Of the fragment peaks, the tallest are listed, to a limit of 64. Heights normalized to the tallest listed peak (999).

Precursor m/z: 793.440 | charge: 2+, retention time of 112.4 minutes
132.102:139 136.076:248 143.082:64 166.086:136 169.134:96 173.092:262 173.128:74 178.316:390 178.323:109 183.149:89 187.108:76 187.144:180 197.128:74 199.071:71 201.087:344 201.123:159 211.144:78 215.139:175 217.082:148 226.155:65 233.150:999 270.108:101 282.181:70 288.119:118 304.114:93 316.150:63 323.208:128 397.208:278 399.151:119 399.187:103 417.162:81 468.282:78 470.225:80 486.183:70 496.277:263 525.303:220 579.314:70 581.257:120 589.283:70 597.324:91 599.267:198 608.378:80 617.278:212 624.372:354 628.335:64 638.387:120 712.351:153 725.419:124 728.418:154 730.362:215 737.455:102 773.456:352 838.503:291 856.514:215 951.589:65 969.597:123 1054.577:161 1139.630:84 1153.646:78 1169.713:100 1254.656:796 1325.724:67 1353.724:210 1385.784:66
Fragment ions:
* 132.102 = y1+ +L
* 233.150 = y2+ +T
* 728.418 = y7+
* 856.514 = y8+ +K
* 969.597 = y9+ +L
* 1169.713 = y11+ +SL
* 1385.784 = y13+ +SE
* 201.087 = b2+ +AE
* 288.119 = b3+ +S
* 417.162 = b4+ +E
* 617.278 = b6+ +SL
* 730.362 = b7+ +L
* 1139.630 = b11+
* 1254.656 = b12+ +N[Deamidated]
* 1353.724 = b13+ +V
* 215.139 = y2-H2O+
* 838.503 = y8-H2O+
* 951.589 = y9-H2O+
* 270.108 = b3-H2O+
* 399.151 = b4-H2O+
* 486.183 = b5-H2O+
* 599.267 = b6-H2O+
* 712.351 = b7-H2O+
* 173.092 = a2+
* 589.283 = a6+
* 1325.724 = a13+
* 173.128 = SL-CO internal
* 183.149 = PL-CO internal
* 199.071 = ES-H2O internal
* 201.123 = SL internal
* 211.144 = PL internal
* 217.082 = ES internal
* 226.155 = KP internal
* 282.181 = PLA internal
* 304.114 = SES internal
* 316.150 = N[Deamidated]VT internal
* 397.208 = PLAN[Deamidated] internal
* 496.277 = PLAN[Deamidated]V internal
* 597.324 = PLAN[Deamidated]VT internal
Match: AESESLLKPLAN[Deamidated]VTL
Certainty: 99%
Lower-ranked matches: nothing close
Elemental formula: C70H120N16O25
Theoretical neutral mass: 1584.8611 Da
Share of listed intensity explained: 66%
Backbone bonds with an ion: 10 of 14
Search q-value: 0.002
Protein match: Alpha-1B-glycoprotein (A1BG, P04217)
Protein positions: 33-47
Residues whose order the peaks leave open: A1-E2, S5-L6, P9-A11

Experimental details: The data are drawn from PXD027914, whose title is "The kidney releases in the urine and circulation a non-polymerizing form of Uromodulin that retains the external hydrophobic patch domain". Species of origin: Homo sapiens. Conditions of this sample: method: Orbitrap Fusion Lumos, chymotrypsin digest, EThcD. Protein digestion was performed with chymotrypsin. Precursor fragmentation: HCD.